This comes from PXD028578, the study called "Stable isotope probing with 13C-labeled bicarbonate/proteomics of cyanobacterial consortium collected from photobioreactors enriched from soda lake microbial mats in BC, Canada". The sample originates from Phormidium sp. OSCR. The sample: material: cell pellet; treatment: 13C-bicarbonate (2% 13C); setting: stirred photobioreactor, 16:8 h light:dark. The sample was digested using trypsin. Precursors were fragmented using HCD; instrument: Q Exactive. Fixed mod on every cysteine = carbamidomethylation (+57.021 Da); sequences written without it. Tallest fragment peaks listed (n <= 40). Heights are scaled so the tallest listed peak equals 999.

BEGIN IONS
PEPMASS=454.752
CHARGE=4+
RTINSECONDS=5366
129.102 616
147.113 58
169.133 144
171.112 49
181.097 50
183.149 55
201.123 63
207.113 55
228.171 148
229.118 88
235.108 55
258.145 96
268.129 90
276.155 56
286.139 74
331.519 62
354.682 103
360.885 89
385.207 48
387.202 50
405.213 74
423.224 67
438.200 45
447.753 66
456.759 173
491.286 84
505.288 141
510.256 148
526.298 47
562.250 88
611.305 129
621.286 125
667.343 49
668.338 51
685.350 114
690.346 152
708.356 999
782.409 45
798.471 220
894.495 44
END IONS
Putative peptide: VKVEVDKNPVPTSFEK (99%)
Calculated monoisotopic mass: 1814.9778 Da
Share of listed intensity explained: 78%
Bonds covered: 10 of 15
Explained peaks:
ion	m/z
y1-H2O	129.10
y1	147.11
int VE-CO	201.12
int SF-CO	207.11
b2	228.17
int VE	229.12
int SF	235.11
y2-H2O	258.15
int PTS-H2O	268.13
y2	276.16
int PTS	286.14
y6++	354.68
int VPTS	385.21
y3-H2O	405.21
y3	423.22
b8-H2O++	447.75
b8++	456.76
b9++	505.29
y4	510.26
int PTSFE	562.25
y5	611.31
y6-H2O	690.35
y6	708.36
b7	798.47